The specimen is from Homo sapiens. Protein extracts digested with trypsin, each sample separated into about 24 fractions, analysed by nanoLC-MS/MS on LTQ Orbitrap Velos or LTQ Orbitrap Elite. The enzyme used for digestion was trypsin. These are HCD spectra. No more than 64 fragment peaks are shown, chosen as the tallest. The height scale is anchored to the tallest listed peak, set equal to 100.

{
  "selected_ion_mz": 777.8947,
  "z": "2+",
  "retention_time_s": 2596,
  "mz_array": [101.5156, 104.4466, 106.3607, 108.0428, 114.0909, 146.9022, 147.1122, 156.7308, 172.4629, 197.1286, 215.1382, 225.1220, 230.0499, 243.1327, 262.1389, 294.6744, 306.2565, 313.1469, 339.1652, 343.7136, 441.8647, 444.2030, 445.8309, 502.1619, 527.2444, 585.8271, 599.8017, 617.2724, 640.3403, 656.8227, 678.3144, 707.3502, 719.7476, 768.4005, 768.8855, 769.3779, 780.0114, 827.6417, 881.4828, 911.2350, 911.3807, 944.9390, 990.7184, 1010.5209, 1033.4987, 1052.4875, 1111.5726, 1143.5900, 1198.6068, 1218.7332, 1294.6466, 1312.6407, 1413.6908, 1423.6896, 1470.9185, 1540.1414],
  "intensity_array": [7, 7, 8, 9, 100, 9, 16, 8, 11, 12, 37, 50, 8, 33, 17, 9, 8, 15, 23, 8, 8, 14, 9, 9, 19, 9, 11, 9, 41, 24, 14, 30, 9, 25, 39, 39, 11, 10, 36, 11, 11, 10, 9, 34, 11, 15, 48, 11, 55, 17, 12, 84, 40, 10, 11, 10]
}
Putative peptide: [Acetyl]-VTNSTELQHQLDK (near certain)
Modified residues: acetylation on the N-terminus; Calculated monoisotopic mass: 1553.7686 Da; Matched intensity: 73%; Backbone bonds with an ion: 11 of 12; Protein match: Early endosome antigen 1 (EEA1, Q15075); Location: 473-485; Protein's organism: Homo sapiens; Stretches of unproven order: Q10-L11
Matched peaks:
147.11 → y(1) +K
262.14 → y(2) +D
640.34 → y(5) +HQL
768.40 → y(6) +Q
881.48 → y(7) +L
1010.52 → y(8) +E
1111.57 → y(9) +T
1198.61 → y(10) +S
599.80 → y(10)++
1312.64 → y(11) +N
656.82 → y(11)++
1413.69 → y(12) +T
707.35 → y(12)++
243.13 → b(2) +[Acetyl]-VT
444.20 → b(4) +NS
1052.49 → b(9)
1294.65 → y(11)-H2O
225.12 → b(2)-H2O
339.17 → b(3)-H2O
527.24 → b(5)-H2O
114.09 → a(1)
215.14 → a(2)
768.89 → precursor-H2O++
769.38 → precursor-NH3++